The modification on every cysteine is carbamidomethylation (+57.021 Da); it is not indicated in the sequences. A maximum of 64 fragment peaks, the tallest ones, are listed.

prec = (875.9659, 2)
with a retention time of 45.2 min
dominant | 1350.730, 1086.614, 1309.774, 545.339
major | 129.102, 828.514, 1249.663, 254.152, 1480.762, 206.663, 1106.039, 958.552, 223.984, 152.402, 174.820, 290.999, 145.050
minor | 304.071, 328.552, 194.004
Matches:
#1 GTIETYEEGLIVNGKK - strong
Theoretical neutral mass: 1749.9149 Da
Precursor mass error: +1.4 ppm
Bonds covered: 5 of 15
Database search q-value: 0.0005
Neutral mass: 1749.917 Da
Assignments:
y5 545.339
y8 828.514
y10 1086.614
y11 1249.663
y12 1350.730
y1-H2O 129.102
b3-H2O 254.152

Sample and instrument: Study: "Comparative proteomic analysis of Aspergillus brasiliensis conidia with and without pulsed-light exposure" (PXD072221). Material from Aspergillus brasiliensis CBS 101740 was analysed. Experimental condition: strain: CBS 101740; material: conidia; treatment: untreated control; dose: 0 J/cm2. Protease used: trypsin. For these measurements the instrument was Q Exactive HF.